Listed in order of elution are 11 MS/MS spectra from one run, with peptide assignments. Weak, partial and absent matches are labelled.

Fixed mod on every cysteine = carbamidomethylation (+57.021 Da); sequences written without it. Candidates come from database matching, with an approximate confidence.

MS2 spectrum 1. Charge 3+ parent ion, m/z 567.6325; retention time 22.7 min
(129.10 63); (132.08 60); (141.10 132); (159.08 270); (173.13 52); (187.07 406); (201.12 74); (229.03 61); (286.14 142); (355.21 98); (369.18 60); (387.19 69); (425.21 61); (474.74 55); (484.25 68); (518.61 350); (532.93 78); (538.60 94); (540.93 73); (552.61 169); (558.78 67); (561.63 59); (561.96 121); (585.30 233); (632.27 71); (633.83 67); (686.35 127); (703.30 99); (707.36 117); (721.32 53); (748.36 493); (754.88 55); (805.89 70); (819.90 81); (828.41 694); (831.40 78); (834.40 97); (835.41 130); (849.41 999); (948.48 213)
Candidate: LHDKMKVDMSGLQAK, probability 40%
Peak annotations:
* 849.41 = y8
* 425.21 = y8^2
* 948.48 = y9 +V
* 474.74 = y9^2
* 484.25 = b8^2
* 129.10 = y1-H2O
* 201.12 = y2-NH3
* 831.40 = y8-H2O
* 561.63 = parent-H2O^3
* 561.96 = parent-NH3^3
Apparently also in the isolation window: DAVTYTEHAK, charge 2, m/z 567.77; its peaks: b2 187.07, b3 286.14, y3 355.21, b4 387.19, y5 585.30, y6 748.36

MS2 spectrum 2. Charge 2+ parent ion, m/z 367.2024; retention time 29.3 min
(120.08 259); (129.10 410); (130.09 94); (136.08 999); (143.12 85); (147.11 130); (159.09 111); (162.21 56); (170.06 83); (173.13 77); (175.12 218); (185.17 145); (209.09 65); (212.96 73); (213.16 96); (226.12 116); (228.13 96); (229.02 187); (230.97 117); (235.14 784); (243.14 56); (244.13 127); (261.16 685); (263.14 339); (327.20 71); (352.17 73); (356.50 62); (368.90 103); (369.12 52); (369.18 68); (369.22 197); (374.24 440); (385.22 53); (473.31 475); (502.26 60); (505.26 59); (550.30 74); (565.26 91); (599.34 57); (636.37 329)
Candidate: no peptide assigned

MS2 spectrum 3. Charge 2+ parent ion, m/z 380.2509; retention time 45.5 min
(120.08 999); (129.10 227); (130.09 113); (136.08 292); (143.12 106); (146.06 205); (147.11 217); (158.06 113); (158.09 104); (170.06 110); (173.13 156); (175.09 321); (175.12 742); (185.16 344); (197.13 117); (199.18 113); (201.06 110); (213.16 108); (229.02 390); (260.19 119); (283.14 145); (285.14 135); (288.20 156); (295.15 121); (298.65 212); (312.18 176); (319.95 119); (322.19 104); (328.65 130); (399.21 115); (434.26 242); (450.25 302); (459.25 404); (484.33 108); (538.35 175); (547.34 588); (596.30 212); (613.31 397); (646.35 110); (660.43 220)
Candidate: VLISSLK, probability 90%
Molecular formula: C35H66N8O10
Share of listed intensity explained: 24%
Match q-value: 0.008
Peak annotations:
* 147.11 = y1 +K
* 260.19 = y2 +L
* 434.26 = y4 +SS
* 547.34 = y5 +I
* 660.43 = y6 +L
* 213.16 = b2 +VL
* 129.10 = y1-H2O
* 130.09 = y1-NH3
* 185.16 = a2

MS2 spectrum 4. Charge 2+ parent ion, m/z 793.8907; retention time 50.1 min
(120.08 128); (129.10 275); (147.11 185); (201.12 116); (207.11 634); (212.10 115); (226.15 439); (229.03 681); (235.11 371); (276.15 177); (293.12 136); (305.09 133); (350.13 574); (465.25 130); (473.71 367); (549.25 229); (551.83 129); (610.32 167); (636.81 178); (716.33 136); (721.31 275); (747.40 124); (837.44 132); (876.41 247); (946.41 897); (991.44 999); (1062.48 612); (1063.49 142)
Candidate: unidentified

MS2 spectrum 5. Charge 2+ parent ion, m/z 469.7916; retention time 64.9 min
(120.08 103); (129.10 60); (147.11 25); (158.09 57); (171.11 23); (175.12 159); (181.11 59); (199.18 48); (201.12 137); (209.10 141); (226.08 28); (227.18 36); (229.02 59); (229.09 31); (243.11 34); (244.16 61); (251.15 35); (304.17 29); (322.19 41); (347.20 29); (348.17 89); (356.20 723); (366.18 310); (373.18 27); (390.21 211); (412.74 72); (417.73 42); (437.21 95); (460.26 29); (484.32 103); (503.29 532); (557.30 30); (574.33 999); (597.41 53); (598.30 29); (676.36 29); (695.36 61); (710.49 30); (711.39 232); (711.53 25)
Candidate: NNLIPIVR, probability 55%
Peak annotations:
* 175.12 = y1 +R
* 484.32 = y4 +PIV
* 597.41 = y5 +I
* 710.49 = y6 +L
* 229.09 = b2 +NN
* 158.09 = y1-NH3
Apparently also in the isolation window: GGPGPAVASAR, charge 2, m/z 470.25; its peaks: b5 366.18, b6 437.21, y5 503.29, y6 574.33

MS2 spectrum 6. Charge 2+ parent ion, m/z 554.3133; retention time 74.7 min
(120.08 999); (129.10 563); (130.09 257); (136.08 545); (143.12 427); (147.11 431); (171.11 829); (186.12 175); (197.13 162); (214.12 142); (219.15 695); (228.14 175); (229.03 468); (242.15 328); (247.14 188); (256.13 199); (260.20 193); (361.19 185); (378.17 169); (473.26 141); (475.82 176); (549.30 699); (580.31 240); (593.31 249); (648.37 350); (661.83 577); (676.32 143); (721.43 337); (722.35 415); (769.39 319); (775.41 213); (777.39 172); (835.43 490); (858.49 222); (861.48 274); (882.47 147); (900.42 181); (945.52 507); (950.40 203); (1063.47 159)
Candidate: FVNVVPTFGK, probability 90%
Molecular formula: C54H82N12O13
Share of listed intensity explained: 36%
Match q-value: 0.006
Species: Homo sapiens
Peak annotations:
* 147.11 = y1 +K
* 549.30 = y5
* 648.37 = y6 +V
* 861.48 = y8 +NV
* 247.14 = b2 +FV
* 361.19 = b3 +N
* 129.10 = y1-H2O
* 130.09 = y1-NH3
* 186.12 = y2-H2O
* 219.15 = a2
* 120.08 = Imm-F

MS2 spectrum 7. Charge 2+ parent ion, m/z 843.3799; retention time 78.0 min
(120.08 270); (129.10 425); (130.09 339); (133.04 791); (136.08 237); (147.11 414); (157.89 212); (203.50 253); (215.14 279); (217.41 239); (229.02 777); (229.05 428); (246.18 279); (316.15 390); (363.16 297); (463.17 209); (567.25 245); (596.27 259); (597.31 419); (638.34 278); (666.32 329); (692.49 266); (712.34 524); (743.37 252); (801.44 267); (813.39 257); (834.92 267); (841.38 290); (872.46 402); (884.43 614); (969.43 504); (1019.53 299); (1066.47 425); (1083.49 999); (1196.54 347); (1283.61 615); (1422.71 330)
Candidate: ELCSLNQEDFFQR, probability 95%
Molecular formula: C72H108N20O25S
Share of listed intensity explained: 36%
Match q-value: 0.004
Species: Homo sapiens
Peak annotations:
* 597.31 = y4
* 712.34 = y5 +D
* 841.38 = y6 +E
* 969.43 = y7 +Q
* 1083.49 = y8 +N
* 1283.61 = y10 +SL
* 1066.47 = y8-NH3
* 215.14 = a2
* 120.08 = Imm-F
* 133.04 = Imm-C(cam)

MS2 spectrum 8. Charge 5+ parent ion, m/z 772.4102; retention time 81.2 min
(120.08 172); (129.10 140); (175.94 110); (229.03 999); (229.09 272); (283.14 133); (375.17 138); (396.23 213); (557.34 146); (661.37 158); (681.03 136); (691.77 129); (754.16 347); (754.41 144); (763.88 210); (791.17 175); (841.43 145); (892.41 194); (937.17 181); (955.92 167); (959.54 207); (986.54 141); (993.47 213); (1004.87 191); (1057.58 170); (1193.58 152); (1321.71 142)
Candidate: GGNVGINSFGFGGSNVHIILRPNTQPPPAPAPHATLPR, probability 60%
Peak annotations:
* 557.34 = y5
* 396.23 = y7^2 +PH
* 959.54 = y9 +PA
* 661.37 = y13^2
* 1004.87 = y29^3
* 229.09 = b3 +GGN
* 120.08 = Imm-F

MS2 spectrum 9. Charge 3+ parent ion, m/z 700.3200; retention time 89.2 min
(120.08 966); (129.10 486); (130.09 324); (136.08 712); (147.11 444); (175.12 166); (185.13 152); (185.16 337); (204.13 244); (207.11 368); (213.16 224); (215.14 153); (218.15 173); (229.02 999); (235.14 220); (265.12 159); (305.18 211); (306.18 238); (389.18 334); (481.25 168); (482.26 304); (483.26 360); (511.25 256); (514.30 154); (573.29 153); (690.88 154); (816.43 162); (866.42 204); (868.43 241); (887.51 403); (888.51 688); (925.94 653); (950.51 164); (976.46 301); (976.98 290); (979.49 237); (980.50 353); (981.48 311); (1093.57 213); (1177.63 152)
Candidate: no confident match

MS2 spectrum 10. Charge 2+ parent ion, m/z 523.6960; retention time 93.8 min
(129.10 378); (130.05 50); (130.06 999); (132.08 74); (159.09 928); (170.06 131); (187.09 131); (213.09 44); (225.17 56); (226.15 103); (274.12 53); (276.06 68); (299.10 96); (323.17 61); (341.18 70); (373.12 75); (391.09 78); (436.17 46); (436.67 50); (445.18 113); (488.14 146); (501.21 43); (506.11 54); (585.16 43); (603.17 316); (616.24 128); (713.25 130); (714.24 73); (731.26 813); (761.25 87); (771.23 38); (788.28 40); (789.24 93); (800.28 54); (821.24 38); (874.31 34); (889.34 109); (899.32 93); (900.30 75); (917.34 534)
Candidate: none found

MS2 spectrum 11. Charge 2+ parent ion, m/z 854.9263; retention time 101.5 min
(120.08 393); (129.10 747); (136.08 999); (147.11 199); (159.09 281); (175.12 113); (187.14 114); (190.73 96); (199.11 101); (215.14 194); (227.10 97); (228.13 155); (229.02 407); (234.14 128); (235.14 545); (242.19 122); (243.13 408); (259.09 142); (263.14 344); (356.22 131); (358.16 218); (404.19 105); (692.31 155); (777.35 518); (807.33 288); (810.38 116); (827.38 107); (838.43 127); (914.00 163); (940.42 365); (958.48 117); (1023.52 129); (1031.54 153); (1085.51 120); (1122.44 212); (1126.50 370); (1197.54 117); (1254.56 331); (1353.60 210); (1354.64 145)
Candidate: ELIVQWYPFDENR, probability 80%
Peak annotations:
* 175.12 = y1 +R
* 777.35 = y6
* 940.42 = y7 +Y
* 1126.50 = y8 +W
* 1254.56 = y9 +Q
* 1353.60 = y10 +V
* 243.13 = b2 +EL
* 356.22 = b3 +I
* 215.14 = a2
* 228.13 = VQ internal
* 120.08 = Imm-F
* 136.08 = Imm-Y
* 159.09 = Imm-W

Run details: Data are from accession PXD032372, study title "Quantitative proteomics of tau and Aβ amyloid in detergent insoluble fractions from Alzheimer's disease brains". Material from Homo sapiens was analysed. Recorded for this sample: material: frontal cortex; clinical group: Alzheimer's disease. Protease: trypsin. The measurements used Orbitrap Eclipse as the mass spectrometer and HCD for fragmentation.